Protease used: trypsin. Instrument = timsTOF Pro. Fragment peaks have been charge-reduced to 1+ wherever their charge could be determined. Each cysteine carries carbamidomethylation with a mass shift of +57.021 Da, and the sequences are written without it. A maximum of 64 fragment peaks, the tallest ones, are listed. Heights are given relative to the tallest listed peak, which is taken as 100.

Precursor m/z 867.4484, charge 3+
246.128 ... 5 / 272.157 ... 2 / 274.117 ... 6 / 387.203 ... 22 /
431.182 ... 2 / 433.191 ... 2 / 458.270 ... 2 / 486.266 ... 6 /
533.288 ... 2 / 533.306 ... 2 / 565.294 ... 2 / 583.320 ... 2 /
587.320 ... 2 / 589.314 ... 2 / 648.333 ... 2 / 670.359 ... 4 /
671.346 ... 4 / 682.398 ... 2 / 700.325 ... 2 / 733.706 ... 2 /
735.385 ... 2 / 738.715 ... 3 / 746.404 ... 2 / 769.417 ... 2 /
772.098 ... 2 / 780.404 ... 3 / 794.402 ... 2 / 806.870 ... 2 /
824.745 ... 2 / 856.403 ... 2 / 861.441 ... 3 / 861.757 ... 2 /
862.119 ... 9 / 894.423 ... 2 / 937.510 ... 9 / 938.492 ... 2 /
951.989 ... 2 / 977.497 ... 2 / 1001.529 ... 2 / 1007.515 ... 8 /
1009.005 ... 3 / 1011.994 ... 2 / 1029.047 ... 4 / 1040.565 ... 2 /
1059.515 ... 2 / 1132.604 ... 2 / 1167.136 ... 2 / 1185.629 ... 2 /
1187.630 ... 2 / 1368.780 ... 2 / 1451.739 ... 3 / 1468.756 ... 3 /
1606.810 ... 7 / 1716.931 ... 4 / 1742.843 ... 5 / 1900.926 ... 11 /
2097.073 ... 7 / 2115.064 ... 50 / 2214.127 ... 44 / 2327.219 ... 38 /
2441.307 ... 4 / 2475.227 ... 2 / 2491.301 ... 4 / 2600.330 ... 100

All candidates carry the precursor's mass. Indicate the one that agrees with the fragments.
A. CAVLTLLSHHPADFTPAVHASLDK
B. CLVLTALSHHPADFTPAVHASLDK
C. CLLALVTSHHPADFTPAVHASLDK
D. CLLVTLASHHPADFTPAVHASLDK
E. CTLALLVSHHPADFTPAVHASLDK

Answer: D
For the b and y ions, the match counts are 8 for A, 14 for B, 12 for C, 17 for D and 8 for E.

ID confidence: 99%
Ions assigned: {"y5": 533.288, "y6": 670.359, "y7": 769.417, "y9": 937.510, "y11": 1185.629, "y14": 1468.756, "y16": 1742.843, "y18": 1900.926, "y19++": 1007.515, "y20": 2115.064, "y21": 2214.127, "y21+++": 738.715, "y22": 2327.219, "b2": 274.117, "b3": 387.203, "b4": 486.266, "b5": 587.320, "b10": 1132.604, "y14-NH3": 1451.739, "y15-H2O++": 794.402, "y20-H2O": 2097.073, "b6-H2O": 682.398, "a2": 246.128, "precursor-H2O+++": 861.441, "precursor-NH3+++": 861.757, "precursor": 2600.330, "internal ASHH": 433.191}